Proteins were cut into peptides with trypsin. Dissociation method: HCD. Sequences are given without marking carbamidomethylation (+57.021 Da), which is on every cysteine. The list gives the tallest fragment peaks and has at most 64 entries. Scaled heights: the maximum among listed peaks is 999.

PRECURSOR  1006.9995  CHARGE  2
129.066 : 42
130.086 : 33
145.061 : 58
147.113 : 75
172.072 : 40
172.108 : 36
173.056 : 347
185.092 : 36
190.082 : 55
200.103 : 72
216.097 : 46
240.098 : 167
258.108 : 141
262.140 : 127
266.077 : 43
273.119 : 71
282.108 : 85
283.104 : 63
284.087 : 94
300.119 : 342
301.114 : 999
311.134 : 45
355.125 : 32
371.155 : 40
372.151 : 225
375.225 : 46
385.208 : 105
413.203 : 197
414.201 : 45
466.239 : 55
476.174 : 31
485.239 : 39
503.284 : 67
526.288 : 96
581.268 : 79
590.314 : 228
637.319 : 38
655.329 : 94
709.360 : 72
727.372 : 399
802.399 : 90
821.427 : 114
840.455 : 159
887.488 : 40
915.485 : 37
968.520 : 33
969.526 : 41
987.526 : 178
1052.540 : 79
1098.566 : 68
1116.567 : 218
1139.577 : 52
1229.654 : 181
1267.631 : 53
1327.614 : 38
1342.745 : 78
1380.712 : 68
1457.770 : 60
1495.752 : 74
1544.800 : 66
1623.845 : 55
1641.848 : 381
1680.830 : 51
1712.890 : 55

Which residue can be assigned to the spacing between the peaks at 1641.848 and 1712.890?
A gap of 71.042 fits alanine (A), residue mass 71.037.

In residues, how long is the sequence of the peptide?
Residues: 17.

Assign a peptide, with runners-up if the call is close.
- (carb)-EQAPSDLLEFLHSQIDK: 99%

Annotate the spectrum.
  130.086 y1-NH3
  145.061 a1
  147.113 y1
  172.108 internal QA-CO
  173.056 b1
  185.092 internal PS
  200.103 internal QA
  216.097 internal SQ
  262.140 y2
  273.119 a2
  282.108 internal PSD-H2O
  283.104 b2-H2O
  284.087 b2-NH3
  300.119 internal PSD
  301.114 b2
  355.125 b3-NH3
  371.155 internal APSD
  372.151 b3
  375.225 y3
  413.203 internal PSDL
  466.239 internal LHSQ
  503.284 y4
  526.288 internal PSDLL
  590.314 y5
  655.329 internal PSDLLE
  709.360 y6-H2O
  727.372 y6
  821.427 y14++
  840.455 y7
  987.526 y8
  1098.566 y9-H2O
  1116.567 y9
  1229.654 y10
  1342.745 y11
  1457.770 y12
  1544.800 y13
  1623.845 y14-H2O
  1641.848 y14
  1712.890 y15

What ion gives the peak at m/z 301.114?
The peak at m/z 301.114 comes from b2, that is, the first 2 residues (EQ), charge 1+.